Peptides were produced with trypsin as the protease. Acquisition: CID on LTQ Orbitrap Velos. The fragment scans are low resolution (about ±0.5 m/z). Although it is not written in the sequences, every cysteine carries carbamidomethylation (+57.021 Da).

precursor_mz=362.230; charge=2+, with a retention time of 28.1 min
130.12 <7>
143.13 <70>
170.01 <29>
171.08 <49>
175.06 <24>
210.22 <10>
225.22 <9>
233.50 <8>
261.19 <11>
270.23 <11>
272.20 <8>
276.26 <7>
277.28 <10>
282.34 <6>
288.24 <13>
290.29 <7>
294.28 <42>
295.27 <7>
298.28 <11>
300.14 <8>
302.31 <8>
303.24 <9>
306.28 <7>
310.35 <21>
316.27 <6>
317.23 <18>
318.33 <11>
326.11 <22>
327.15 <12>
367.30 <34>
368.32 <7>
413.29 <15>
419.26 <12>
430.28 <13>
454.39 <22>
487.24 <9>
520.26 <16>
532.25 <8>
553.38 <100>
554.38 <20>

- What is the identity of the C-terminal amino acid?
  Lysine, symbol K.

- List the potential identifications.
    AVVLMGK[+6.0201] - 0.95

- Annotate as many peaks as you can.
  m/z 210.22: y2
m/z 454.39: y4
m/z 553.38: y5
m/z 277.28: y5^2
m/z 171.08: b2
m/z 270.23: b3
m/z 143.13: a2
m/z 554.38: y5 iso1

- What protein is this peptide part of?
  Large ribosomal subunit protein uL10 (RPP0, P05317), residues 49 to 55.

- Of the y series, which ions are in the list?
  y2, y4 and y5.

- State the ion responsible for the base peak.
  m/z 553.38 represents y5, namely the last 5 residues (VLMGK), charge 1+.